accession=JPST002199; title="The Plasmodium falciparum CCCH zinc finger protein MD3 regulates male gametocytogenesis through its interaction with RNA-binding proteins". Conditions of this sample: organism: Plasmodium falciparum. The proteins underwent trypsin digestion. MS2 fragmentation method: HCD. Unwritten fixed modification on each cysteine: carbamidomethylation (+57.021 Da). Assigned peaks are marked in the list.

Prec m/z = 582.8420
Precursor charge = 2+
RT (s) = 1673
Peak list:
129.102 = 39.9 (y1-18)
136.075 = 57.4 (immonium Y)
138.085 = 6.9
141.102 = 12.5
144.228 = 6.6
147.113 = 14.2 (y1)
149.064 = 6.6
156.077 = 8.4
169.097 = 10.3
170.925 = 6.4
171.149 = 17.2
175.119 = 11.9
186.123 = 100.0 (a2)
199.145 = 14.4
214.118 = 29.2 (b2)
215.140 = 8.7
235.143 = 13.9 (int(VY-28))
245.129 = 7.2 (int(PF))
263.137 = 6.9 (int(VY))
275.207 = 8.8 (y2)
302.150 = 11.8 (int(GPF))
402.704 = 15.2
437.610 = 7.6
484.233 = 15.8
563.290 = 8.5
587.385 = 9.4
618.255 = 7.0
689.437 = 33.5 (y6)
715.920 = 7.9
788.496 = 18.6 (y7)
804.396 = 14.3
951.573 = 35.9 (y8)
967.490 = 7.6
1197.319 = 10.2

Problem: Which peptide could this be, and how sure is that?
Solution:
  NVYVGPFIKK, high, 99%